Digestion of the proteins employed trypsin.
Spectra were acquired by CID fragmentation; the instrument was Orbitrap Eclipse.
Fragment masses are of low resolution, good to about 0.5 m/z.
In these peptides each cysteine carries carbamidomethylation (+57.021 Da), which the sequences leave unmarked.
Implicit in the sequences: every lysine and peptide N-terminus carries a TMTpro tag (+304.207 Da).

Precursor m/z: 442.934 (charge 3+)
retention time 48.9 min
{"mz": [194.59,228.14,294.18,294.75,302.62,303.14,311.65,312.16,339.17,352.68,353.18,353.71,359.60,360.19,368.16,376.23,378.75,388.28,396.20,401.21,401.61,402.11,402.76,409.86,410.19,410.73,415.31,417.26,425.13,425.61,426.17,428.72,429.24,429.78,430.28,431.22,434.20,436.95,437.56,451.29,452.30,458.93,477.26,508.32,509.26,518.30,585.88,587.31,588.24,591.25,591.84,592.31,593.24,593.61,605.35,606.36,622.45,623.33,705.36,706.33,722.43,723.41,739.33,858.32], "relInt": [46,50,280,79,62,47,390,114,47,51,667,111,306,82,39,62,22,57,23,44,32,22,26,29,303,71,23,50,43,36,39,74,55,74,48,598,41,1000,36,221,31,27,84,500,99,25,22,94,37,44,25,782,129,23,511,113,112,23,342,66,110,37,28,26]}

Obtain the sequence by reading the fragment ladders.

The precursor at m/z 442.934, charge 3+, has a neutral mass of 1325.780 Da.

y series, read from the C-terminus, beginning at water plus a proton (19.018):
y1 451.29: +432.27 = K(+304.21)
y2 508.32: +57.03 = G
y3 622.45: +114.13 = N
Between the last y ion and the whole peptide (MH+): 704.34 = an unread stretch

The b ions, taken from the N-terminus, build up from a proton (1.007):
b1 376.23: +375.22 = A with the terminal +304.21
b2 477.26: +101.03 = T
b3 592.31: +115.05 = D
b4 705.36: +113.05 = L/I
From the end of the b ladder to the whole peptide (MH+, less water): 603.42 = an unread stretch

Match: ATDLNGK, calculated mass 1325.780 Da. The steps do not tell L from I, so the letters chosen there are not shown by the ladders.

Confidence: secure
Fragment annotation: p-H2O+++ = 436.95 | b(3) = 592.31 | b(4)++ = 353.18 | y(3)-NH3 = 605.35 | y(2) = 508.32 | y(3)++ = 311.65 | b(4) = 705.36 | b(5)++ = 410.19 | y(1) = 451.29 | b(3) iso1 = 593.24 | y(3)-NH3 iso1 = 606.36 | y(3) = 622.45 | y(2) iso1 = 509.26 | b(2) = 477.26 | b(4) iso1 = 706.33 | b(1) = 376.23 | y(1) iso1 = 452.30 | y(3) iso1 = 623.33